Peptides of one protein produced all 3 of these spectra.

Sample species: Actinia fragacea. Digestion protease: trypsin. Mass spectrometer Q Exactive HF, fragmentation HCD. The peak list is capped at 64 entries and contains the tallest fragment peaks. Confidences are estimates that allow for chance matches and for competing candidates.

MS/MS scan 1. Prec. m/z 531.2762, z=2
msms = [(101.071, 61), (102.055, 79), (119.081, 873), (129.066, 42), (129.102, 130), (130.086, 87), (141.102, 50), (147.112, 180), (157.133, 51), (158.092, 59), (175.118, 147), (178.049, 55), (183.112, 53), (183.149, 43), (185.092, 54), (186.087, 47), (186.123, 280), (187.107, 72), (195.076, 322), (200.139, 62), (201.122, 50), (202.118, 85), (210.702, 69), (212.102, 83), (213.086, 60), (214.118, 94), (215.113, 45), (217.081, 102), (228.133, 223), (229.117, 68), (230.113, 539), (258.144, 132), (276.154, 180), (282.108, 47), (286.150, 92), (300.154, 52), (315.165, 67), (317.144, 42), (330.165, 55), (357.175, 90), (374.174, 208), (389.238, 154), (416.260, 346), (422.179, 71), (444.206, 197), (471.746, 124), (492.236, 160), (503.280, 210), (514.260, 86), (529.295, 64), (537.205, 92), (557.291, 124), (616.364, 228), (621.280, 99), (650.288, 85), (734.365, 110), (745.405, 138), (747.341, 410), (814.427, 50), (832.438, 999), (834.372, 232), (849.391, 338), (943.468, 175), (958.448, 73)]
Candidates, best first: {"TQSELNIEK": "secure"}
Assigned peaks:
m/z 101.071: Q immonium
m/z 102.055: E immonium
m/z 129.102: y1-H2O
m/z 130.086: y1-NH3
m/z 147.112: y1
m/z 202.118: a2
m/z 212.102: b2-H2O
m/z 213.086: b2-NH3
m/z 230.113: b2
m/z 258.144: y2-H2O
m/z 276.154: y2
m/z 317.144: b3
m/z 330.165: int SEL
m/z 357.175: int ELN
m/z 389.238: y3
m/z 444.206: int SELN
m/z 471.746: y8-H2O++
m/z 503.280: y4
m/z 616.364: y5
m/z 745.405: y6
m/z 814.427: y7-H2O
m/z 832.438: y7
m/z 943.468: y8-NH3

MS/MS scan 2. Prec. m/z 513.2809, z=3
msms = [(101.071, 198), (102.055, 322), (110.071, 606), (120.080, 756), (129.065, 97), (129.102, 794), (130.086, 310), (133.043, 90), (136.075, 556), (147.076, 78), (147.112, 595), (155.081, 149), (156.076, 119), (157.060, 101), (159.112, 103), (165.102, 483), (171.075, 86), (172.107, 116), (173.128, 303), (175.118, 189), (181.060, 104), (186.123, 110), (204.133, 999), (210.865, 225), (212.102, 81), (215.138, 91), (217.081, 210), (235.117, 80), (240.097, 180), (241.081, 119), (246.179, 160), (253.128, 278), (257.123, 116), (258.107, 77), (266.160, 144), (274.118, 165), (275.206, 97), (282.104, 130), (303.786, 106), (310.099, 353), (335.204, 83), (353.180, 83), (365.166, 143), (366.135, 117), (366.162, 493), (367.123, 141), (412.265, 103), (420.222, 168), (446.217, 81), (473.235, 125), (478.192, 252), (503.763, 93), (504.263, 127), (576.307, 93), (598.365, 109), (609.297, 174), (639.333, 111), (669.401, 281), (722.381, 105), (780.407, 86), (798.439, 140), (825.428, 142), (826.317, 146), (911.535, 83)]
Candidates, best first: {"QQIQELEASVHKK": "secure"}
Assigned peaks:
m/z 101.071: a1
m/z 102.055: E immonium
m/z 110.071: H immonium
m/z 129.102: y1-H2O
m/z 130.086: y1-NH3
m/z 147.112: y1
m/z 240.097: b2-NH3
m/z 257.123: b2
m/z 275.206: y2
m/z 335.204: y6++
m/z 353.180: b3-NH3
m/z 412.265: y3
m/z 576.307: y10-NH3++
m/z 598.365: y5
m/z 609.297: b5-H2O
m/z 669.401: y6
m/z 722.381: b6-H2O
m/z 798.439: y7
m/z 911.535: y8

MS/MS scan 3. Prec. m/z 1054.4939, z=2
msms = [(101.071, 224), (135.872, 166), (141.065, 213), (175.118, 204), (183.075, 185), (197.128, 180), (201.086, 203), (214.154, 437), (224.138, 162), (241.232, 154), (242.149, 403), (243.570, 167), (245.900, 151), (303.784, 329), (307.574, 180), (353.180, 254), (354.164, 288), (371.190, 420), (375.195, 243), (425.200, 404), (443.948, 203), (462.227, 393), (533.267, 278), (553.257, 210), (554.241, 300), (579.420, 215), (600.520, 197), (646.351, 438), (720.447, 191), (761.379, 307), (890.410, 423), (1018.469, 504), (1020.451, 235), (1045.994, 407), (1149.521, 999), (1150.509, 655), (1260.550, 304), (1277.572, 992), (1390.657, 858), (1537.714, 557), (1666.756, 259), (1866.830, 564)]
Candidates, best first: {"QLEAEFLQMQEDLASAER": "probable"}
Assigned peaks:
m/z 101.071: a1
m/z 175.118: y1
m/z 183.075: int EA-H2O
m/z 201.086: int EA
m/z 214.154: a2
m/z 224.138: b2-H2O
m/z 242.149: b2
m/z 353.180: b3-H2O
m/z 354.164: b3-NH3
m/z 371.190: b3
m/z 375.195: y3
m/z 425.200: b4-NH3
m/z 462.227: y4
m/z 533.267: y5
m/z 553.257: b5-H2O
m/z 554.241: b5-NH3
m/z 646.351: y6
m/z 761.379: y7
m/z 890.410: y8
m/z 1018.469: y9
m/z 1045.994: precursor-NH3++
m/z 1149.521: y10
m/z 1260.550: y11-NH3
m/z 1277.572: y11
m/z 1390.657: y12
m/z 1537.714: y13
m/z 1666.756: y14
m/z 1866.830: y16

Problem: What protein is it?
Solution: Myosin-10-like (LOC116307794, A0A6P8J216, Actinia tenebrosa).